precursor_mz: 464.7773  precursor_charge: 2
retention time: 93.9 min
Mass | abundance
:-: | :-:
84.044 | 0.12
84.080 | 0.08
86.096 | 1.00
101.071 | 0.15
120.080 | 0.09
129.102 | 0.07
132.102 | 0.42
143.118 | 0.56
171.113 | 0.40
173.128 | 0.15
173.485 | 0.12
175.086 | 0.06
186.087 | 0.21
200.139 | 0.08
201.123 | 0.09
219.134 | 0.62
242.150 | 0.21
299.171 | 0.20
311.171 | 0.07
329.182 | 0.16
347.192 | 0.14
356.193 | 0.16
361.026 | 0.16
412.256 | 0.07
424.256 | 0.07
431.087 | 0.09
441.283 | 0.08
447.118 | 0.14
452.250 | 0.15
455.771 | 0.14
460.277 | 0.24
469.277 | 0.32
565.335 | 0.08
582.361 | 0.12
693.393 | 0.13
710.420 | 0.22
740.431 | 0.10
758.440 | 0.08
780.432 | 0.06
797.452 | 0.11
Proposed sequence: AVANILQSL
Certainty: high, 99%
Chemical formula: C41H73N11O13
Theoretical neutral mass: 927.5389 Da
Error: +1.2 ppm
Bond coverage: 7 of 8
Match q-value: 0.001
Taxon: Homo sapiens
Fragment matches:
- 84.044: imm Q-NH3
- 86.096: imm L/I
- 101.071: imm Q
- 132.102: y1
- 143.118: a2
- 171.113: b2
- 186.087: internal-AN
- 201.123: y2-H2O
- 219.134: y2
- 242.150: b3
- 299.171: internal-ANI
- 329.182: y3-H2O
- 347.192: y3
- 356.193: b4
- 412.256: internal-ANIL
- 441.283: a5
- 452.250: b5-NH3
- 455.771: precursor-H2O^2
- 460.277: y4
- 469.277: b5
- 565.335: b6-NH3
- 582.361: b6
- 693.393: b7-NH3
- 710.420: b7
- 740.431: y7-H2O
- 758.440: y7
- 780.432: b8-NH3
- 797.452: b8

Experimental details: The biological source of the sample is Homo sapiens. Recorded for this sample: run type: fraction series; strain: SK-N-MC expressing HLA-A*02:01; material: cells; health: Ewing sarcoma; treatment: interferon gamma; dose: 100 IU/mL; time: 24 h; extract: HLA class I peptides (bb7.2 immunoprecipitation); fraction: 1. The analysis was done without digesting the sample with a protease. Instrument: Orbitrap Fusion (fragmentation by HCD).